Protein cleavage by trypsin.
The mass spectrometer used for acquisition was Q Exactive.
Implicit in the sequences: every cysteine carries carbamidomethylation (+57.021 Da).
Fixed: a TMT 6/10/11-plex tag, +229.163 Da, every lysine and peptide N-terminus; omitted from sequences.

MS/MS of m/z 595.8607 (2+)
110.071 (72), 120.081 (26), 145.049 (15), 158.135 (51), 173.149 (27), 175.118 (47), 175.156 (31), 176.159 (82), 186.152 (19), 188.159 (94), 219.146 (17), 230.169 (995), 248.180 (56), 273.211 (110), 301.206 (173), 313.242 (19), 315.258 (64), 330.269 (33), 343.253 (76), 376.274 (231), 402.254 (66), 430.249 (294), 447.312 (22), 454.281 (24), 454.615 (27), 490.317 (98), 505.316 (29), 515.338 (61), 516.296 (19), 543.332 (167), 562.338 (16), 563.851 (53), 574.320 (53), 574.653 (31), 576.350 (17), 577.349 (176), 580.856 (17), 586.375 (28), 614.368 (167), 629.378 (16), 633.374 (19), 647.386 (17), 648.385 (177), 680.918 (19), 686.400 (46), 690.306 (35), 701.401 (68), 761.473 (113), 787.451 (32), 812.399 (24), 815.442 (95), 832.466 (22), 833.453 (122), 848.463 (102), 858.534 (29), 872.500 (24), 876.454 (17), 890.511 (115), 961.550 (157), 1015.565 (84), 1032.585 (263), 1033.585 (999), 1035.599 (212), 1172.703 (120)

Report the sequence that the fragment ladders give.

The precursor at m/z 595.8607, charge 2+, has a neutral mass of 1189.707 Da.

Start at 19.018 (water plus a proton) and follow the y series from the C-terminus:
y1 376.274: +357.256 = K(+229.16)
y2 490.317: +114.043 = N
y3 577.349: +87.032 = S
y4 648.385: +71.036 = A
y5 761.473: +113.088 = L/I
y6 890.511: +129.038 = E
From the last y ion to the whole peptide (MH+): 300.20 = A with the terminal +229.16

Series: b; read from: N-terminus; start: a proton (1.007):
b1 301.206: +300.199 = A with the terminal +229.16
b2 430.249: +129.043 = E
b3 543.332: +113.083 = L/I
b4 614.368: +71.036 = A
b5 701.401: +87.033 = S
b6 815.442: +114.041 = N
Difference between MH+ less water and the last b ion: 357.26 = K(+229.16)

The spectrum matches AELASNK, whose calculated mass is 1189.707 Da. Note that the steps do not separate L from I.

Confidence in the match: 0.99
Labelled peaks:
376.274,y1+
490.317,y2+
577.349,y3+
648.385,y4+
761.473,y5+
890.511,y6+
301.206,b1+
430.249,b2+
543.332,b3+
614.368,b4+
701.401,b5+
815.442,b6+
872.500,y6-H2O+
273.211,a1+
402.254,a2+
515.338,a3+
586.375,a4+
787.451,a6+
230.169,intact tag